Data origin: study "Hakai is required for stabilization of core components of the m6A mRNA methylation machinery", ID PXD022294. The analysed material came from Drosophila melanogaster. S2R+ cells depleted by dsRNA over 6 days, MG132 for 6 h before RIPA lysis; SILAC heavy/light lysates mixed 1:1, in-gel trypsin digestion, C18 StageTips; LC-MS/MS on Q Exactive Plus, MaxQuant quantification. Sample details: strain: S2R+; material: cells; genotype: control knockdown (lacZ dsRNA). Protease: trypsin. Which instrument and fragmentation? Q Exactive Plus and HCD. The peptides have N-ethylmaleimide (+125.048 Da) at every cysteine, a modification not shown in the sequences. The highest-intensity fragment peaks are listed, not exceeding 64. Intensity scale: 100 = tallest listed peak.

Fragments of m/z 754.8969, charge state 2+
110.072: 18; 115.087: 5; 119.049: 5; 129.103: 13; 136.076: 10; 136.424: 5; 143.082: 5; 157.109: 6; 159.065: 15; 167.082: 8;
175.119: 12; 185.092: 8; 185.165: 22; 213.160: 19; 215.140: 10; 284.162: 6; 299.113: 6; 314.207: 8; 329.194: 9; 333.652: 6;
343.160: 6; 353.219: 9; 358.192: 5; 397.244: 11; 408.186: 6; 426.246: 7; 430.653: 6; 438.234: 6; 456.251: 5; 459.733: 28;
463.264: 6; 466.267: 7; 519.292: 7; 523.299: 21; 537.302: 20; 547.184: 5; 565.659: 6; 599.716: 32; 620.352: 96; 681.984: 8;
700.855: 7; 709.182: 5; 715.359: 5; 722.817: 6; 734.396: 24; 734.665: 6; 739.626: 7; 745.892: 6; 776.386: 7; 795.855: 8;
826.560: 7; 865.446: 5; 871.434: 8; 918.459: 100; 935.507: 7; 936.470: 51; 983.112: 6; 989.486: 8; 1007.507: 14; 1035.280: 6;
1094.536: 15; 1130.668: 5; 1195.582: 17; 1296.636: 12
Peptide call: VLTTSAW(+15.99)NPPPGPR, probability 90%
Modified residues: oxidation on W7
Elemental formula: C68H105N19O20
Precursor mass error: +0.6 ppm
Intensity explained: 44%
Bonds covered: 11 of 13
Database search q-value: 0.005
Organism: Drosophila melanogaster
Precursor neutral mass: 1507.779 Da
Residues the ladder does not order: V1-L2, G12-P13
Ions assigned: y1 175.119, y3 329.194, y4 426.246, y5 523.299, y6 620.352, y7 734.396, y8 936.470, y9 1007.507, y10 1094.536, y11 1195.582, y12 1296.636, b2 213.160, b3 314.207, y1-H2O 157.109, b4-H2O 397.244, b8-H2O 871.434, a2 185.165, parent-H2O²⁺ 745.892, internal-LT 215.140